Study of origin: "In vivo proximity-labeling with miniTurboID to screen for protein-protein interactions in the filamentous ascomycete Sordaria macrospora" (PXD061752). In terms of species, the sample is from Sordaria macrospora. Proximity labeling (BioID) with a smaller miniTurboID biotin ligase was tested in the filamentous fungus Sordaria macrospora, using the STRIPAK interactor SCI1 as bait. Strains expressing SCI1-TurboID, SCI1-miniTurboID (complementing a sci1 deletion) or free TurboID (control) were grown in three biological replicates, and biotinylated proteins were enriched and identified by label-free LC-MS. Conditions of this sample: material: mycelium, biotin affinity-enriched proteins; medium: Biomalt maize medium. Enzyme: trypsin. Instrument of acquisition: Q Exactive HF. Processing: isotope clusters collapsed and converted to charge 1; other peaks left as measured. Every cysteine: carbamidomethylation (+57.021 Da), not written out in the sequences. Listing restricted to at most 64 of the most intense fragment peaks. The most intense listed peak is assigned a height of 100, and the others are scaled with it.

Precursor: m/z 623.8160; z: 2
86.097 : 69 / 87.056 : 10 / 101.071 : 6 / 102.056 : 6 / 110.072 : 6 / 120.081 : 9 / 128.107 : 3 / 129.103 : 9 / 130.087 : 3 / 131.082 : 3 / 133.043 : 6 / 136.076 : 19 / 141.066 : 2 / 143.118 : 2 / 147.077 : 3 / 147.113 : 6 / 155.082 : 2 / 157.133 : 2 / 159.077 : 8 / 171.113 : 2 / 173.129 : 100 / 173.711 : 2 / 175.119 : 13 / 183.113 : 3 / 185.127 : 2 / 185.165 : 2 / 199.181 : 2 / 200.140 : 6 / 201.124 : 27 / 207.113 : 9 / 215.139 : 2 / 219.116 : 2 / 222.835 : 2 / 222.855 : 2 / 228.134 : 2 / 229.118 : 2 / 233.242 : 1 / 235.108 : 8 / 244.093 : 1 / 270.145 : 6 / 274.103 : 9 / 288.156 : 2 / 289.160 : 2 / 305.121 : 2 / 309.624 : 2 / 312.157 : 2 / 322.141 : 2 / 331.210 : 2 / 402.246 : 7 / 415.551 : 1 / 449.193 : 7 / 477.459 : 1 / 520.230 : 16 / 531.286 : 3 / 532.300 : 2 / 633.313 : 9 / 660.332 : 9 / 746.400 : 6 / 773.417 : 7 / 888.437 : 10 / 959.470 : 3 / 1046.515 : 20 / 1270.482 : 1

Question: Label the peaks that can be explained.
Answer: imm L/I (86.097) | imm E (102.056) | SA-CO internal (131.082) | SA-H2O internal (141.066) | SA internal (159.077) | a2 (173.129) | y1 (175.119) | b2-H2O (183.113) | b2 (201.124) | AGV internal (228.134) | DI internal (229.118) | b3-H2O (270.145) | SAD internal (274.103) | b3 (288.156) | y3 (331.210) | y4 (402.246) | y5 (531.286) | y6 (660.332) | y7 (773.417) | y8 (888.437) | y10 (1046.515)

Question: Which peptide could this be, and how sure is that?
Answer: SISADIEEAGVR (confident, 99%)

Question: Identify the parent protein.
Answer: Septin-type G domain-containing protein (SMACR_00919, A0A8S8ZRU6), residues 130 to 141.

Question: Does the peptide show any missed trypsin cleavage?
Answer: Count: 0.

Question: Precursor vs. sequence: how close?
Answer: Using the theoretical m/z of 623.8173, one obtains an error of -2.1 ppm.